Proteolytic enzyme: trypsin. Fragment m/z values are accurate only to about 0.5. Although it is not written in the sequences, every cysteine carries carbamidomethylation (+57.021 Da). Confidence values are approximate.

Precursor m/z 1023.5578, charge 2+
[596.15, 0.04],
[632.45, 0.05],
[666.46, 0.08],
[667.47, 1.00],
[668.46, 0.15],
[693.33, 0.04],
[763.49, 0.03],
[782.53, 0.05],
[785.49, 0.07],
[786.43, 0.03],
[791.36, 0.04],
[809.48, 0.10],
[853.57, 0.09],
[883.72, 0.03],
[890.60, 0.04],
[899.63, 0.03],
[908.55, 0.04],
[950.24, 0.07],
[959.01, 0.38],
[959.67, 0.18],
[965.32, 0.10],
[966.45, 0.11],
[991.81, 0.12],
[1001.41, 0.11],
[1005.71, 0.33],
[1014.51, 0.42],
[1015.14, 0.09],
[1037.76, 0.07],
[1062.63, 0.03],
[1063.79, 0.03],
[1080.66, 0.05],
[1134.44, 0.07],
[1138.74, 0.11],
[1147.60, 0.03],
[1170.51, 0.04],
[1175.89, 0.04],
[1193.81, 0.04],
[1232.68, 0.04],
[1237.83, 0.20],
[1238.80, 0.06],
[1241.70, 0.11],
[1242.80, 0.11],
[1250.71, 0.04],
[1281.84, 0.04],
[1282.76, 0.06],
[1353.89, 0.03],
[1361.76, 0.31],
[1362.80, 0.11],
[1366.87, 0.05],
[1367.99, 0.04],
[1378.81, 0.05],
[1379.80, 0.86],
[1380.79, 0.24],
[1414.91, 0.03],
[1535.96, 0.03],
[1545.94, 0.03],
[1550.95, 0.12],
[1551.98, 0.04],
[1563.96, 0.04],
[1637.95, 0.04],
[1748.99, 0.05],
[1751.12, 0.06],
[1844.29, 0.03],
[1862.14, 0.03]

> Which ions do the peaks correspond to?
y6+ (667.47), y6+ isotope (668.46), y7+ (782.53), b7-H2O+ (791.36), b7+ (809.48), y8+ (853.57), b8-H2O+ (890.60), b8+ (908.55), y18++ (959.01), y9+ (966.45), parent-H2O++ (1014.51), y10+ (1037.76), b10-H2O+ (1062.63), b10+ (1080.66), y11+ (1138.74), b11+ (1193.81), y12+ (1237.83), y12+ isotope (1238.80), b13-H2O+ (1361.76), y13+ (1366.87), y13+ isotope (1367.99), b13+ (1379.80), b13+ isotope (1380.79), a15+ (1535.96), b15-H2O+ (1545.94), y15+ (1550.95), y15+ isotope (1551.98), b15+ (1563.96), y16+ (1637.95), b17+ (1748.99), y17+ (1751.12), b18+ (1862.14)

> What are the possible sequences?
1. ER(+10)LSPSEVTAIADALGQLR(+10) [almost certain, 99%]

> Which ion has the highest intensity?
m/z: 667.47 | Ion: y6+ | Description: the last 6 residues (ALGQLR), charge 1+

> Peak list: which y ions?
y6, y7, y8, y9, y10, y11, y12, y13, y15, y16, y17 and y18.

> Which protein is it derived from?
UPF0435 protein SAV1880 (SAV1880, Q99T01), residues 48 to 66.

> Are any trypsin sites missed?
The peptide contains none.